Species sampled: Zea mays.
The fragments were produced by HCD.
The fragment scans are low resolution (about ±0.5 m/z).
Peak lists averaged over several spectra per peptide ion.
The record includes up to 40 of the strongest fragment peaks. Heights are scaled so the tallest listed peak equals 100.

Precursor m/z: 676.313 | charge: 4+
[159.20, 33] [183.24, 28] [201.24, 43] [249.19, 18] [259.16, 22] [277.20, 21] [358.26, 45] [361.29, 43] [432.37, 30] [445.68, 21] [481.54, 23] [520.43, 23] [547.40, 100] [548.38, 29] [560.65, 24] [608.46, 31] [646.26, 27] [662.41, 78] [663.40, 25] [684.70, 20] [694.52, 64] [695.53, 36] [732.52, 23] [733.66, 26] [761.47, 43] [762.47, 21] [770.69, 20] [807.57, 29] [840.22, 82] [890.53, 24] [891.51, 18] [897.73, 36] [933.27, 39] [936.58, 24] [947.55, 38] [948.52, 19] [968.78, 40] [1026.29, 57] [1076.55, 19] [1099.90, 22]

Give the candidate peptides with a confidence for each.
* EVM(+15.99)EFDAADVRPHLEWVDGEWR [near certain, 99%]

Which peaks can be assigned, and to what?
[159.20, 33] [imm. W] [183.24, 28] [?] [201.24, 43] [a2+] [249.19, 18] [?] [259.16, 22] [?] [277.20, 21] [?] [358.26, 45] [b3-H2O+] [361.29, 43] [y2+] [432.37, 30] [?] [445.68, 21] [?] [481.54, 23] [?] [520.43, 23] [?] [547.40, 100] [y4+] [548.38, 29] [y4+ isotope] [560.65, 24] [y13+++] [608.46, 31] [?] [646.26, 27] [y16+++] [662.41, 78] [y5+] [663.40, 25] [y5+ isotope] [684.70, 20] [y17+++] [694.52, 64] [?] [695.53, 36] [?] [732.52, 23] [?] [733.66, 26] [y18+++] [761.47, 43] [y6+] [762.47, 21] [y6+ isotope] [770.69, 20] [?] [807.57, 29] [?] [840.22, 82] [y13++] [890.53, 24] [?] [891.51, 18] [?] [897.73, 36] [y14++] [933.27, 39] [y15++] [936.58, 24] [?] [947.55, 38] [y7+] [948.52, 19] [y7+ isotope] [968.78, 40] [y16++] [1026.29, 57] [y17++] [1076.55, 19] [y8+] [1099.90, 22] [y18++]

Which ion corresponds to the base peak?
m/z 547.40 = y4+; the last 4 residues (GEWR), charge 1+.

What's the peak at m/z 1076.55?
The peak at m/z 1076.55 comes from y8+, that is, the last 8 residues (EWVDGEWR), charge 1+.